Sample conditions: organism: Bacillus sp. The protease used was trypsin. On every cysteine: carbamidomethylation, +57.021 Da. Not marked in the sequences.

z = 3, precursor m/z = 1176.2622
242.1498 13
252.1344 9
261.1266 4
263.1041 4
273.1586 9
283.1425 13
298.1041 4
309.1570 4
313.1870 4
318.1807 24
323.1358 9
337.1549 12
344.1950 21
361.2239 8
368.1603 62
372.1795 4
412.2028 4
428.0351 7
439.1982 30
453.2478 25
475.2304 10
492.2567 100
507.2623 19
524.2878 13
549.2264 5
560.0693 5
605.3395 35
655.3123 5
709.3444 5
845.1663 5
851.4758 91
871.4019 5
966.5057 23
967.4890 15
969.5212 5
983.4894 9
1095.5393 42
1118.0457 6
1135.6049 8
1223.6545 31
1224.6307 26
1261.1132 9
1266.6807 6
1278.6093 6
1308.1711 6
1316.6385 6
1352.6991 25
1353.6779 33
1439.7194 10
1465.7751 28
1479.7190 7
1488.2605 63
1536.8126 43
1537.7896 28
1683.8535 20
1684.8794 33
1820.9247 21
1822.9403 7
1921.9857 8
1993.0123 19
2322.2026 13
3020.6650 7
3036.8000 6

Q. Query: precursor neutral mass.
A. In daltons, 3525.765, from (m/z − 1.00728) × 3.

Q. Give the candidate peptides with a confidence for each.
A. LGFYAPTAGQEASQIATHFALEKEDFVLPGYR, probability 0.99

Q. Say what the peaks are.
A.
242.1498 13 internal QI
252.1344 9 unassigned
261.1266 4 unassigned
263.1041 4 internal DF
273.1586 9 unassigned
283.1425 13 unassigned
298.1041 4 unassigned
309.1570 4 unassigned
313.1870 4 internal QIA
318.1807 24 b3
323.1358 9 unassigned
337.1549 12 unassigned
344.1950 21 y6-NH3²⁺
361.2239 8 unassigned
368.1603 62 internal GFY
372.1795 4 unassigned
412.2028 4 unassigned
428.0351 7 unassigned
439.1982 30 internal GFYA
453.2478 25 unassigned
475.2304 10 y4-NH3
492.2567 100 y4
507.2623 19 unassigned
524.2878 13 unassigned
549.2264 5 unassigned
560.0693 5 unassigned
605.3395 35 y5
655.3123 5 unassigned
709.3444 5 unassigned
845.1663 5 unassigned
851.4758 91 y7
871.4019 5 unassigned
966.5057 23 y8
967.4890 15 unassigned
969.5212 5 unassigned
983.4894 9 unassigned
1095.5393 42 y9
1118.0457 6 unassigned
1135.6049 8 unassigned
1223.6545 31 y10
1224.6307 26 unassigned
1261.1132 9 unassigned
1266.6807 6 unassigned
1278.6093 6 unassigned
1308.1711 6 unassigned
1316.6385 6 y23-NH3²⁺
1352.6991 25 y11
1353.6779 33 y24²⁺
1439.7194 10 y26²⁺
1465.7751 28 y12
1479.7190 7 y27-NH3²⁺
1488.2605 63 y27²⁺
1536.8126 43 y13
1537.7896 28 unassigned
1683.8535 20 y14
1684.8794 33 unassigned
1820.9247 21 y15
1822.9403 7 unassigned
1921.9857 8 y16
1993.0123 19 y17
2322.2026 13 unassigned
3020.6650 7 unassigned
3036.8000 6 unassigned

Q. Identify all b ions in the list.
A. b3.

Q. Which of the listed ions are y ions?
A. y4, y5, y7, y8, y9, y10, y11, y12, y13, y14, y15, y16, y17, y24, y26 and y27.

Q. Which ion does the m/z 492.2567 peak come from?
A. That peak, m/z 492.2567, is y4: the last 4 residues (PGYR), charge 1+.